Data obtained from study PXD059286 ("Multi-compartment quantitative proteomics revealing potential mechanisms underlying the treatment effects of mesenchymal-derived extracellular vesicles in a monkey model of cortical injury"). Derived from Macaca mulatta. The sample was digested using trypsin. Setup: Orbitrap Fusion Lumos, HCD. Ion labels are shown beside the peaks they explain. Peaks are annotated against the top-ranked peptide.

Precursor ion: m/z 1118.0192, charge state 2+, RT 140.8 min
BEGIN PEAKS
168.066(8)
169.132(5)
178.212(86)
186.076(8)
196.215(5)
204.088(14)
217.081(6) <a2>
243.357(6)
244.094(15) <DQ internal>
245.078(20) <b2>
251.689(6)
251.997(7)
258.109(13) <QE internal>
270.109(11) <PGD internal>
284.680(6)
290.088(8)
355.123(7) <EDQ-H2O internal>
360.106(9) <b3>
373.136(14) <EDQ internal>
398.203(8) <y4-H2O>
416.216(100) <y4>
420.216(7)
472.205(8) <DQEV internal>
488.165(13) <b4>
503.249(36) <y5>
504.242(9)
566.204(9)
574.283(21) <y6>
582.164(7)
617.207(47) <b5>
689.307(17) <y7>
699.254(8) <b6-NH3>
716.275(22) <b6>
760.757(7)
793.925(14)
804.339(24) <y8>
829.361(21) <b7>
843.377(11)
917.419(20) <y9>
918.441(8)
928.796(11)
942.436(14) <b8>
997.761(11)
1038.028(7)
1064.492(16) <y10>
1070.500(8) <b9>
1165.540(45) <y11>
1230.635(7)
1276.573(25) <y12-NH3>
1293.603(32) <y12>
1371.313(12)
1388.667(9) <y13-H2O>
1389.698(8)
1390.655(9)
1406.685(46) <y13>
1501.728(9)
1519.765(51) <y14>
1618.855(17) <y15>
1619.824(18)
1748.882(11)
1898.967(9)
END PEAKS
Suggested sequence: DEDQEVLLQTFLDDASPGDK
Reliability: very high, 99%
Mods: none | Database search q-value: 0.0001 | Precursor neutral mass: 2234.024 Da | Order not fixed by the main ion series: D1-E2, P17-K20